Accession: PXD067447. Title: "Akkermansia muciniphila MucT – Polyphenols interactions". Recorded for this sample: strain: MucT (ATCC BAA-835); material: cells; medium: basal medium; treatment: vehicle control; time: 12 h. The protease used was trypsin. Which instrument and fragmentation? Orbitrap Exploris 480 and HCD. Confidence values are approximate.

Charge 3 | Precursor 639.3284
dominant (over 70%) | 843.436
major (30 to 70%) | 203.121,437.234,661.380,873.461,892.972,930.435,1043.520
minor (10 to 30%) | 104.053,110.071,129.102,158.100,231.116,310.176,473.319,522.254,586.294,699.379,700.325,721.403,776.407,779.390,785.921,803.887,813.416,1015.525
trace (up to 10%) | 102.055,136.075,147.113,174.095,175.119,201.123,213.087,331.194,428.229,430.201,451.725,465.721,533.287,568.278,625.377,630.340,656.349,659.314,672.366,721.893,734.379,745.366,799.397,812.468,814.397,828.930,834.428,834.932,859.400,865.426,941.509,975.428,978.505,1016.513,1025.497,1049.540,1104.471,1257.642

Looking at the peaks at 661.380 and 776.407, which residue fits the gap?
Subtraction gives 115.027, which matches the residue mass of aspartate (D) (115.027).

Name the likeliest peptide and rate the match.
MVDEVREALPDGMGIRK, probability 0.99

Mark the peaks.
imm. E	102.06
imm. M	104.05
y1-H2O	129.10
y1	147.11
a2	203.12
int PD	213.09
b2	231.12
y6++	331.19
y8-H2O++	428.23
b7++	430.20
y8++	437.23
b8++	465.72
y4	473.32
y6	661.38
y13++	721.40
y7	776.41
y14++	785.92
y15-H2O++	834.43
y15-H2O++ M+1	834.93
y15++	843.44
b7	859.40
y8	873.46
y16++	892.97
b8	930.44
a9	1015.53
b9	1043.52

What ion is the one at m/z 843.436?
Peak at m/z 843.436, assigned y15++: the last 15 residues (DEVREALPDGMGIRK), charge 2+.

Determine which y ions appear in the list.
y1, y4, y6, y7, y8, y13, y14, y15 and y16.